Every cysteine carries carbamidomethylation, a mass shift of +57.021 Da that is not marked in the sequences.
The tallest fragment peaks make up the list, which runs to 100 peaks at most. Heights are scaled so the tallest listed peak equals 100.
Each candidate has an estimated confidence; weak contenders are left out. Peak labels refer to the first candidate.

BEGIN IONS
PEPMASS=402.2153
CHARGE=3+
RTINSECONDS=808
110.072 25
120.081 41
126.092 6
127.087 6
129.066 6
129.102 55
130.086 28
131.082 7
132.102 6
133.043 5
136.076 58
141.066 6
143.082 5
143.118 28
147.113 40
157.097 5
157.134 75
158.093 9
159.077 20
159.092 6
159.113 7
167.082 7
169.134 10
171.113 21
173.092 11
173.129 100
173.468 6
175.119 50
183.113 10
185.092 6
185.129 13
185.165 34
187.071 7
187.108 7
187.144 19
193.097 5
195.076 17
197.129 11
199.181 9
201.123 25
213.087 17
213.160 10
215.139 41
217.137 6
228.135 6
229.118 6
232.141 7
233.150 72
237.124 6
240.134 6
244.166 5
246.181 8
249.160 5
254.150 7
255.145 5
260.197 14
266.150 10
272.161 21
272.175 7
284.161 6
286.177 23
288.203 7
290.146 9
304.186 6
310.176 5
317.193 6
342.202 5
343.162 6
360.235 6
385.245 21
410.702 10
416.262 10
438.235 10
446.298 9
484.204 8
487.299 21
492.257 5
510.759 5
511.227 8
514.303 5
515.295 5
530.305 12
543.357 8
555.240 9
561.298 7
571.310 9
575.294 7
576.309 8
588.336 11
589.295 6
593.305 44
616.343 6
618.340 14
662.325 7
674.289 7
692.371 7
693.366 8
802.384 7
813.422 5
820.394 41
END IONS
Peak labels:
| m/z | ion |
|---|---|
| 147.113 | y1 +K |
| 310.176 | y2 +Y |
| 438.235 | y4 +GA |
| 575.294 | y5 +H |
| 662.325 | y6 +S |
| 820.394 | y8 +GT |
| 410.702 | y8^2 |
| 510.759 | y10^2 +SI |
| 185.129 | b2 +AI |
| 272.161 | b3 +S |
| 385.245 | b4 +I |
| 129.102 | y1-H2O |
| 130.086 | y1-NH3 |
| 802.384 | y8-H2O |
| 254.150 | b3-H2O |
| 157.134 | a2 |
| 244.166 | a3 |
| 110.072 | imm(H) |
| 136.076 | imm(Y) |
Match: AISIGTSHGAYK - 99%
PTMs: none | Molecular formula: C53H85N15O17 | Intensity explained: 30% | Cleavages seen: 8 of 11 | Neutral mass: 1203.624 Da | Order not shown by the fragments: A1-I2, G5-T6, G9-A10

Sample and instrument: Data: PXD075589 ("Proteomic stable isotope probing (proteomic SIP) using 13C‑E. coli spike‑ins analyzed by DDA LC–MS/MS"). Benchmarking of proteomic stable isotope probing: peptides from E. coli grown with defined 13C enrichment (2%, 5%, 50%) were spiked into mouse fecal microbiome peptides at 10:1 or 100:1 ratios, in triplicate. The aim was to assess detection and atom% quantification of labeled peptides in a complex community background. Digest: trypsin. Instrument: Orbitrap Fusion; fragmentation: HCD.